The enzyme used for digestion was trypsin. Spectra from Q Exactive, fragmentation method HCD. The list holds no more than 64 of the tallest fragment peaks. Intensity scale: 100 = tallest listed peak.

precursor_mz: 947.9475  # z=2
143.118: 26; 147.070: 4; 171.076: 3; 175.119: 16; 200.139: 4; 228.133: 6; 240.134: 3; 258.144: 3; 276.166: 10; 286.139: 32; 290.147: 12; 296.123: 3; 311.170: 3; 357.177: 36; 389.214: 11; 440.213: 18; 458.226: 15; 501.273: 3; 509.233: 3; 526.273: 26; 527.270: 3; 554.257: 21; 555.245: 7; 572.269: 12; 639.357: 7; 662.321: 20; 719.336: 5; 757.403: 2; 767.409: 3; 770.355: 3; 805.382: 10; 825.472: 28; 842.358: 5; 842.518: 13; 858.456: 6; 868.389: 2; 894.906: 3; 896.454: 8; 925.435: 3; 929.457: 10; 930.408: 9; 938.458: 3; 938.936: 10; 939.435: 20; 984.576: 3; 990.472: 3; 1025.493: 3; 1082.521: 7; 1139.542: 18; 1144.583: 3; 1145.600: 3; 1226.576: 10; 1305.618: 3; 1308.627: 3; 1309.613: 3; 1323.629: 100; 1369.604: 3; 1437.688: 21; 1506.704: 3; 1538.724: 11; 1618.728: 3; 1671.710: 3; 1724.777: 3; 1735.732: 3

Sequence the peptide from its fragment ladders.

The precursor's neutral mass is 1893.880 Da, given m/z 947.9475 and charge 2+.

Beginning at water plus a proton (19.018), read the y ions from the C-terminus:
y1 175.119: +156.101 = R
y2 290.147: +115.028 = D
y3 389.214: +99.067 = V
y4 526.273: +137.059 = H
y5 639.357: +113.084 = L/I
y6 767.409: +128.052 = Q
y7 896.454: +129.045 = E
y8 1025.493: +129.039 = E
y9 1082.521: +57.028 = G
y10 1139.542: +57.021 = G
y11 1226.576: +87.034 = S
y12 1323.629: +97.053 = P
y13 1437.688: +114.059 = N
y14 1538.724: +101.036 = T
y16 1724.777: +186.053 = a gap that fits A + D, or E + G (order open)
MH+ exceeds the last y ion by 170.11, corresponding to L/I with the terminal +57.02

Start at 1.007 (a proton) and follow the b series from the N-terminus:
b2 286.139: +285.132 = a gap that fits E + R, or V + W (order open)
b3 357.177: +71.038 = A
b4 458.226: +101.049 = T
b5 572.269: +114.043 = N

The complement of y 1724.777 lies 115.02 from b 286.139: D

The spectrum is assigned to [+57.0215]-LDATNPSGGEEQIHVDR, calculated mass 1893.882 Da. These steps cannot tell L from I.

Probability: 0.85
Peak assignments: a1+ 143.118, y1+ 175.119, a2+ 258.144, b2+ 286.139, y2+ 290.147, b3+ 357.177, y3+ 389.214, b4-H2O+ 440.213, b4+ 458.226, y4+ 526.273, b5-H2O+ 554.257, b5-NH3+ 555.245, b5+ 572.269, y5+ 639.357, y12++ 662.321, y13++ 719.336, y6+ 767.409, y15++ 805.382, y7+ 896.454, precursor-H2O++ 938.936, precursor-NH3++ 939.435, y8+ 1025.493, y9+ 1082.521, y10+ 1139.542, y11+ 1226.576, y12-H2O+ 1305.618, y12+ 1323.629, b13+ 1369.604, y13+ 1437.688, b14+ 1506.704, y14+ 1538.724, y16+ 1724.777